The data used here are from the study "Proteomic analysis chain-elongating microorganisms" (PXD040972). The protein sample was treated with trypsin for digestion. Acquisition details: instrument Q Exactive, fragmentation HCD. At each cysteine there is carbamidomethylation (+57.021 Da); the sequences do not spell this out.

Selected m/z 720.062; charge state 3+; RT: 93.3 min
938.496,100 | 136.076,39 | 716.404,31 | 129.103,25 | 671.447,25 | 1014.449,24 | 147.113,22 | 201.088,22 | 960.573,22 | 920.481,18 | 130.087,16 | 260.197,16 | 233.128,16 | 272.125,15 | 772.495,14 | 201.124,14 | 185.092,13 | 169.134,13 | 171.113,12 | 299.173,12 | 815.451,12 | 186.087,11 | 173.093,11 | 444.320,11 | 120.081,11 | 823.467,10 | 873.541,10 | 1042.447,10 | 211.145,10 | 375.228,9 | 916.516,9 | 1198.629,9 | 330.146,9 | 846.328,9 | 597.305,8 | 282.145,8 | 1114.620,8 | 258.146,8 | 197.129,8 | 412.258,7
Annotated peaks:
129.103,y1-H2O
130.087,y1-NH3
136.076,immonium Y
147.113,y1
169.134,int. PV-CO
171.113,int. GI
197.129,int. PV
201.124,a2
260.197,y2
299.173,int. GGIA
444.320,y4
671.447,y7
772.495,y8
823.467,b7
873.541,y9
920.481,b8-H2O
938.496,b8
960.573,y10
Candidate: EVIRPVEN[Deamidated]PYSTTGGIAILK
How sure: strong
PTMs: deamidation on N8
Formula: C97H160N24O31
Monoisotopic mass: 2157.1681 Da
Intensity explained: 59%
Bonds covered: 9 of 19
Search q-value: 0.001
Observed mass: 2157.164 Da
Residues the ladder does not order: E1-E7, P9-Y10, G14-I16, A17-I18